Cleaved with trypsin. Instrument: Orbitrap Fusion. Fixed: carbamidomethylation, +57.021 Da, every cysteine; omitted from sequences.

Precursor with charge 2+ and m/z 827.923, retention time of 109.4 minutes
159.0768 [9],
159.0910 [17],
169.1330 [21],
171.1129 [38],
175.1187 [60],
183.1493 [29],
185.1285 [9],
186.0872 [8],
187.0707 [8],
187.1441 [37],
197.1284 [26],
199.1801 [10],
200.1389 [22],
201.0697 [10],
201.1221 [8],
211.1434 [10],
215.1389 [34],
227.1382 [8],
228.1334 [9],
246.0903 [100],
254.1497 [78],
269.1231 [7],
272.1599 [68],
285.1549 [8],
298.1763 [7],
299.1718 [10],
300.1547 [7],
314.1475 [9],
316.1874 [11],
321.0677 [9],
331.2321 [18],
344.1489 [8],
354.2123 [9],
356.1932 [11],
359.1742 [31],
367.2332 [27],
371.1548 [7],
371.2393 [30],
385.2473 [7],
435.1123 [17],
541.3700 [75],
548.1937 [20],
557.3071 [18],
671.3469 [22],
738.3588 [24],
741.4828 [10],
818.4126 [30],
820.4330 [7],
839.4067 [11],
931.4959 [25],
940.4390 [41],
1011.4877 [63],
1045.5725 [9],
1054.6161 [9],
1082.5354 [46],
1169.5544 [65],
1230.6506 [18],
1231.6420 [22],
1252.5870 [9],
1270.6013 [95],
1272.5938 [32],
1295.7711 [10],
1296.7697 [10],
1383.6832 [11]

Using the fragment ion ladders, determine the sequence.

For the precursor at m/z 827.923 in charge state 2+, the neutral mass is 1653.831 Da.

y series | from C-terminus | start H2O + H+ (19.018):
y1 175.1187: +156.1009 = R
y ion 738.3588: +563.2401 = a stretch that the mass alone does not identify
y ion 839.4067: +101.0479 = T
y ion 940.4390: +101.0323 = T
y ion 1011.4877: +71.0487 = A
y ion 1082.5354: +71.0477 = A
y ion 1169.5544: +87.0190 = S
y ion 1270.6013: +101.0469 = T
y ion 1383.6832: +113.0819 = L/I
How far from the last y ion to MH+? 271.16 = a stretch that the mass alone does not identify

b series from the N-terminal end, starting value H+ (1.007):
b2 171.1129: +170.1056 = a gap that could be A + V, or G + L/I
b3 272.1599: +101.0470 = T
b4 385.2473: +113.0874 = L/I

From these steps alone: [170.1056]TLTSAATT[563.2401]R. Mass does not tell L from I, so L stands for either.

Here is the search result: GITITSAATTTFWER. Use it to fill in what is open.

- GI: calculated 170.106, observed 170.1056
- TFWE: calculated 563.238, observed 563.2401
Whole peptide: calculated 1653.836 Da, measured 1653.831.

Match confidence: 99%
Fragment annotation: 175.1187 = y1, 738.3588 = y5, 839.4067 = y6, 940.4390 = y7, 1011.4877 = y8, 1082.5354 = y9, 1169.5544 = y10, 1270.6013 = y11, 1383.6832 = y12, 171.1129 = b2, 272.1599 = b3, 385.2473 = b4, 1252.5870 = y11-H2O, 254.1497 = b3-H2O, 367.2332 = b4-H2O, 159.0768 = internal-SA, 187.1441 = internal-IT-CO, 197.1284 = internal-IT-H2O, 215.1389 = internal-IT, 298.1763 = internal-TIT-H2O, 316.1874 = internal-TIT, 159.0910 = immonium W
Probable second peptide in the scan: MNIAGLNAQTVPILAK (2+), giving 246.0903 = b2, 331.2321 = y3, 359.1742 = b3, 541.3700 = y5, 741.4828 = y7, 1295.7711 = y13